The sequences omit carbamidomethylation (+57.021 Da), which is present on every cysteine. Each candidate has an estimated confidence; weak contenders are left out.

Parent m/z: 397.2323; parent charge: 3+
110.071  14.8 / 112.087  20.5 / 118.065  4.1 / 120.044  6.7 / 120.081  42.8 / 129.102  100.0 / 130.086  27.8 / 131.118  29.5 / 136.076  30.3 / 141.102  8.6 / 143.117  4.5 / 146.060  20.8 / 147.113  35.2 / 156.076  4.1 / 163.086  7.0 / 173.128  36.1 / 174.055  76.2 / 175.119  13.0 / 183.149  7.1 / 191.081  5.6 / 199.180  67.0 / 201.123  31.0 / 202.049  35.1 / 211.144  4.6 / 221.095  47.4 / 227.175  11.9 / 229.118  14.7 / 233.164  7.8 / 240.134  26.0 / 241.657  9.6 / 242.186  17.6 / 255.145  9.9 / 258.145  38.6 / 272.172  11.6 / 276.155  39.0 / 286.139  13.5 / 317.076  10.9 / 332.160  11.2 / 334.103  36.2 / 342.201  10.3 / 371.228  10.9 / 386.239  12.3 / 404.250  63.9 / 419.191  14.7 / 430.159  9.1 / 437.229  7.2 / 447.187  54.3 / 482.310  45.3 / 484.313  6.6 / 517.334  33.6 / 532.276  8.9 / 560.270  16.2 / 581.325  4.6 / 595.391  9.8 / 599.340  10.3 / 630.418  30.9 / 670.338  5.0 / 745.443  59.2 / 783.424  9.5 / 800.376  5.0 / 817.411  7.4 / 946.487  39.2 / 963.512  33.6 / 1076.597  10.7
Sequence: IIW[Dioxidation]DLIKEK, probable
PTMs: dioxidation on W3
Molecular formula: C56H92N12O16
Theoretical neutral mass: 1188.6754 Da
Precursor mass error: -0.3 ppm
Backbone bonds with an ion: 8 of 8
Neutral mass: 1188.675 Da
Stretches of unproven order: none
Peak labels: 129.10 is y1-H2O | 130.09 is y1-NH3 | 147.11 is y1 | 199.18 is a2 | 227.18 is b2 | 258.15 is y2-H2O | 276.16 is y2 | 342.20 is int. DLI | 371.23 is int. IKE | 386.24 is y3-H2O | 404.25 is y3 | 447.19 is int. IW[Dioxidation]D | 484.31 is int. LIKE | 517.33 is y4 | 532.28 is a4 | 560.27 is b4 | 630.42 is y5 | 745.44 is y6 | 946.49 is y7-NH3 | 963.51 is y7 | 1076.60 is y8

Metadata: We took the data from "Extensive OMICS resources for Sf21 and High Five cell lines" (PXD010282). The study covers Spodoptera frugiperda and Trichoplusia ni. Sample conditions: strain: Sf21; material: cells; extract: tryptic peptides, high pH reversed-phase prefractionated; method: MaxQuant Andromeda peak list, HCD FTMS. Proteolysis was carried out with trypsin. Note that fragments of known charge are reported as if singly charged.